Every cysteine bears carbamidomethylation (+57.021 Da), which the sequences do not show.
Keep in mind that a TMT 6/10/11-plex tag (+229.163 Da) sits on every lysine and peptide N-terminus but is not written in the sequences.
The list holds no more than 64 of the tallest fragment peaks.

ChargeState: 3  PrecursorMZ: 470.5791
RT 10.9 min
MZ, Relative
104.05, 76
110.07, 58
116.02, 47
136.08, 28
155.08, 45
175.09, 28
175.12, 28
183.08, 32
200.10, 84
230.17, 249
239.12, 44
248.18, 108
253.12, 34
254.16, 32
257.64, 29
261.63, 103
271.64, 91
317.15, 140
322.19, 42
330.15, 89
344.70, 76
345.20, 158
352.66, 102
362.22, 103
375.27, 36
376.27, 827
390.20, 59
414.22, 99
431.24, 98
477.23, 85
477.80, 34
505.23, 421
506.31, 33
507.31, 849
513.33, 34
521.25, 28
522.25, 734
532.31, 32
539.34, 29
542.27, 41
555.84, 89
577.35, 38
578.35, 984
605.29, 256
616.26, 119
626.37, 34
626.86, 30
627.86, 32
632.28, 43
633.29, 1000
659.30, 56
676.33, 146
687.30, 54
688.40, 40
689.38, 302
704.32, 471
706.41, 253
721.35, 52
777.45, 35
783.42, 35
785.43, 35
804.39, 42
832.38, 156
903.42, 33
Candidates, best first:
1. DCQAQAMK, 99%
PTMs: only the fixed ones | Theoretical neutral mass: 1408.7209 Da | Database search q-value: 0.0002 | Taxon: Chaetomium thermophilum | Neutral mass: 1408.715 Da
Peak labels: 104.05 imm(M) | 200.10 int. QA | 230.17 whole tag | 254.16 y2(2+) | 345.20 b1 | 376.27 y1 | 477.23 a2 | 505.23 b2 | 507.31 y2 | 578.35 y3 | 605.29 a3 | 616.26 b3-NH3 | 633.29 b3 | 676.33 a4 | 687.30 b4-NH3 | 688.40 y4-H2O | 689.38 y4-NH3 | 704.32 b4 | 706.41 y4 | 777.45 y5 | 804.39 a5 | 832.38 b5 | 903.42 b6

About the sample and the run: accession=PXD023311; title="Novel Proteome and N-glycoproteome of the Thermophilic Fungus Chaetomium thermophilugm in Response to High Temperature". The analysed material came from Thermochaetoides thermophila. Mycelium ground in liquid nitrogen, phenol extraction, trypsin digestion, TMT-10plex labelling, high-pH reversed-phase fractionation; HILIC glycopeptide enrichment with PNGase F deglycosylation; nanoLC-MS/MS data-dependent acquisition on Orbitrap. Enzyme: trypsin. Instrument = Q Exactive Plus; fragmentation = HCD.